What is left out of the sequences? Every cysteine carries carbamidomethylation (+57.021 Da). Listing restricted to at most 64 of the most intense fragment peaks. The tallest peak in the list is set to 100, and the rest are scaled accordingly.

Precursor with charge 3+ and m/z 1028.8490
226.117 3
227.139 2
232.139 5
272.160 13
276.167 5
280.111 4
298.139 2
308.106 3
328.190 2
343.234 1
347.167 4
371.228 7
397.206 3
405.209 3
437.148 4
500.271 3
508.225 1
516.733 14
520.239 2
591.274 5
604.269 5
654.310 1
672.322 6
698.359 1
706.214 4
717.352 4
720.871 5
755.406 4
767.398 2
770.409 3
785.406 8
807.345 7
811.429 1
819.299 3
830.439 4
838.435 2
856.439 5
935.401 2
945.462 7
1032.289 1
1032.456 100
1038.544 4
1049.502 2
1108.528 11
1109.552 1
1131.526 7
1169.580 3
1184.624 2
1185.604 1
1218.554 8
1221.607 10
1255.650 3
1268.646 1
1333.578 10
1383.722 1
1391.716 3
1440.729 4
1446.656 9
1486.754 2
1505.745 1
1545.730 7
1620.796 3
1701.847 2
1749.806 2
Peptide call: SALVEN(deam)GIATVQAGAGVVLDSVPQSEADETR (98%)
Elemental formula: C129H214N36O51
Bonds covered: 22 of 30
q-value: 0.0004
Protein's organism: Escherichia coli
Neutral mass: 3083.525 Da
Assigned peaks: 1032.456 y9; 516.733 y9++; 272.160 b3; 1333.578 y12; 1446.656 y13; 1218.554 y11; 785.406 b8; 1545.730 y14; 1131.526 y10; 371.228 b4; 807.345 y7; 672.322 b7; 276.167 y2; 856.439 b9; 591.274 y5; 1038.544 b11-H2O; 1440.729 b16; 1255.650 b13; 405.209 y3; 226.117 internal-PQ; 500.271 b5; 767.398 b8-H2O; 1184.624 b12; 838.435 b9-H2O; 935.401 y8; 1701.847 y16; 520.239 y4; 1383.722 b15; 343.234 a4; 654.310 b7-H2O; 508.225 y9-NH3++

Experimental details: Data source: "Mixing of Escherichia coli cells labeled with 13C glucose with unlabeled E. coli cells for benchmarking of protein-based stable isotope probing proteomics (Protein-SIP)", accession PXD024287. The sample was obtained from Escherichia coli. SDT lysis at 95 °C, FASP tryptic digestion; 400 ng peptides on a C18 precolumn and 50 cm PepMap C18 EASY-Spray column, 140 min gradient, Q Exactive Plus, MS1 resolution 70,000. Experimental condition: strain: K-12; material: cell pellet; medium: M9 minimal medium with glucose. Proteolysis was carried out with trypsin. These are HCD spectra acquired on Q Exactive Plus.